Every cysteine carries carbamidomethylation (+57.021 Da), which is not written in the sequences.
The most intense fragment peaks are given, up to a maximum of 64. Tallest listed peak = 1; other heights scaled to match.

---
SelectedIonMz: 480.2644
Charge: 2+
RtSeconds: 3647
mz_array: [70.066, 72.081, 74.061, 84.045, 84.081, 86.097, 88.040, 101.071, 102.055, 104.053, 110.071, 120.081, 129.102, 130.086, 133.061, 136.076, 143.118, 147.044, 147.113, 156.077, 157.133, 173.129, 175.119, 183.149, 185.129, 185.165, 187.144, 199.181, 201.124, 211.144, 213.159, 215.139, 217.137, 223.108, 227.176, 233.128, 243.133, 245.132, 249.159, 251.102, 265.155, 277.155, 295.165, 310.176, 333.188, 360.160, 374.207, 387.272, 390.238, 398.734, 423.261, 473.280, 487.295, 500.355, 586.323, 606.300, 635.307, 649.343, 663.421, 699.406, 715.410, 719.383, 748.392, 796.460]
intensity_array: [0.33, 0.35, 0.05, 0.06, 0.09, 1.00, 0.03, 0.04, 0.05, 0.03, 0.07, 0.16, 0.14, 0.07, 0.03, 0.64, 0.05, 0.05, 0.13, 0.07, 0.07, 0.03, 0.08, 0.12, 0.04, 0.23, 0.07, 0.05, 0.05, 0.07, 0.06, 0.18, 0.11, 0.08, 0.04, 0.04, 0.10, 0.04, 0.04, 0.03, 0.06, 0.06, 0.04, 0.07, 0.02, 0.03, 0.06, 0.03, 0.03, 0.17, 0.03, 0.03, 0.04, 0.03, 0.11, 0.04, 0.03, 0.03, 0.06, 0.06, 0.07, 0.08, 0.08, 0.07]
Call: YPIYLYK - secure, 99%
Modified residues: none
Formula: C50H70N8O11
Calculated mass: 958.5164 Da
Error: -2.2 ppm
Bond coverage: 6 of 6
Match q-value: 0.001
From protein: Heat shock protein 90 (GL50803_0098054, A0A644F9H9)
Position in protein: 206-212
Measured neutral mass: 958.514 Da
Order not fixed by the main ion series: none
Labelled peaks: y1 (147.113), y2 (310.176), y3 (423.261), y4 (586.323), y5 (699.406), y6 (796.460), y6(2+) (398.734), b3 (374.207), y1-H2O (129.102), y1-NH3 (130.086), a2 (233.128), int(PI-CO) (183.149), int(PI) (211.144), int(IY-CO) (249.159), int(IY) (277.155), int(IYL) (390.238), int(PIYL) (487.295), imm. P (70.066), imm. K-NH3 (84.081), imm. L/I (86.097), imm. Y (136.076)

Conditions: The sample is from Giardia lamblia ATCC 50803. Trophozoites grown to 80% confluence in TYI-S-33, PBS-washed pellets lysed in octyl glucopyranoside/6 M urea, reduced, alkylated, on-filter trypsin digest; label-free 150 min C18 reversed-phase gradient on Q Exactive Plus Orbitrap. The sample: material: trophozoite cells; medium: TYI-S-33; strain: WB-C6; genotype: parental, metronidazole sensitive. Digestion was done with trypsin. Fragmentation: HCD; instrument: Q Exactive Plus.